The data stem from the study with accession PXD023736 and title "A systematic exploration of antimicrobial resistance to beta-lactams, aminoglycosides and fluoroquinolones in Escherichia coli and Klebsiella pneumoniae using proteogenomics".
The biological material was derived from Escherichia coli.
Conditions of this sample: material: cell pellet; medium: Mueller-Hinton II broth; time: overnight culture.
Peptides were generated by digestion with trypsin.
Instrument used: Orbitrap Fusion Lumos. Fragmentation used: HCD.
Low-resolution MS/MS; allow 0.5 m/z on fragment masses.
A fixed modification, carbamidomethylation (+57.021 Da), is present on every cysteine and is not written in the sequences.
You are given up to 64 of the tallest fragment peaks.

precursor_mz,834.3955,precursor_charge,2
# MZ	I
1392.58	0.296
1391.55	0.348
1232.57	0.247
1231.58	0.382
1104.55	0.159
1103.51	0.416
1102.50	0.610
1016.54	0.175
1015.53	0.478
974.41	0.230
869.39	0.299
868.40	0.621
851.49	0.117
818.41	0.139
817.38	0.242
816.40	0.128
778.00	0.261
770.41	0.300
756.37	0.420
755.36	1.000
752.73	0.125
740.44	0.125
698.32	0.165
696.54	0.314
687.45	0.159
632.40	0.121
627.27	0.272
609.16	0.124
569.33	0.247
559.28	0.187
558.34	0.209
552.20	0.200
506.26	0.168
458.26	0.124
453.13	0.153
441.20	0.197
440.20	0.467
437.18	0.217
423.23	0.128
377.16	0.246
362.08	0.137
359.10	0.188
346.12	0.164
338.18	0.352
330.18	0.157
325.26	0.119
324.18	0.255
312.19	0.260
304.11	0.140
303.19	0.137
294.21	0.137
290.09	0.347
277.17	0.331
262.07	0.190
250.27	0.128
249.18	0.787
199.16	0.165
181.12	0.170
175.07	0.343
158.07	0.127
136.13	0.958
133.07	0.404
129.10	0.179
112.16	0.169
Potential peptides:
* IYCESFLGEEHRK (prob. 0.99)
PTMs: only the fixed ones
Elemental formula: C73H110N20O23S
Precursor mass error: -0.5 ppm
Bonds covered: 11 of 12
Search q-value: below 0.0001
Protein's organism: Escherichia coli
Neutral mass: 1666.776 Da
Order not fixed by the main ion series: R12-K13
Annotated peaks: 755.36 [y6] | 136.13 [Imm-Y] | 249.18 [a2] | 868.40 [y7] | 1102.50 [y9] | 1015.53 [y8] | 440.20 [y3] | 756.37 [y6 isotope] | 1103.51 [y9 isotope] | 1231.58 [y10] | 1391.55 [y11] | 277.17 [b2] | 696.54 [y11++] | 869.39 [y7 isotope] | 1392.58 [y11 isotope] | 778.00 [y12++] | 569.33 [y4] | 1232.57 [y10 isotope] | 437.18 [b3] | 552.20 [y4-NH3 or y9++] | 129.10 [y1-H2O] | 1016.54 [y8 isotope] | 698.32 [y5] | 687.45 [y11-H2O++] | 303.19 [y2] | 423.23 [y3-NH3]